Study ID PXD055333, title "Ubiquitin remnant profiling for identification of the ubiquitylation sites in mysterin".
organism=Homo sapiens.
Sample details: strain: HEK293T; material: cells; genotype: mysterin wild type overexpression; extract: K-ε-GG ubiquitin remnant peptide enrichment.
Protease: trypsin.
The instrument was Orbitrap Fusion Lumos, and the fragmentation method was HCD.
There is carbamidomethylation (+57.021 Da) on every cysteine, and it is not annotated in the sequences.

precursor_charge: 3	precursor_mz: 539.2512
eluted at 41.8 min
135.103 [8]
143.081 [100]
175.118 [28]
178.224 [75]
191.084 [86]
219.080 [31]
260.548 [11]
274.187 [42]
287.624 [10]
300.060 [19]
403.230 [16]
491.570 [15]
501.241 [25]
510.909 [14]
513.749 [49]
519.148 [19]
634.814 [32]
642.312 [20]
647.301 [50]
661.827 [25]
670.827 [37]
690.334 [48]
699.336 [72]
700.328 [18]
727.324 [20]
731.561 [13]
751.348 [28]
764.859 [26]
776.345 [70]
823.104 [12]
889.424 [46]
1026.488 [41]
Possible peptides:
* SMEK(+114.04)HIEEDEVR | 0.99
Modifications: a diglycine remnant of ubiquitin on K4
Molecular formula: C65H106N20O26S
Calculated monoisotopic mass: 1614.7308 Da
Mass error: +0.6 ppm
Bond coverage: 10 of 11
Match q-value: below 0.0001
Protein match: Syntaxin-3 (STX3, Q13277)
Taxon: Homo sapiens
Measured neutral mass: 1614.732 Da
Ion assignments: {"a2": 191.084, "y10++": 699.336, "y6": 776.345, "y5": 647.301, "y8++": 513.749, "y10-H2O++": 690.334, "y7": 889.424, "y2": 274.187, "y8": 1026.488, "y9++": 634.814, "b2": 219.080, "y1": 175.118, "y11++": 764.859, "b5": 727.324, "y3": 403.230}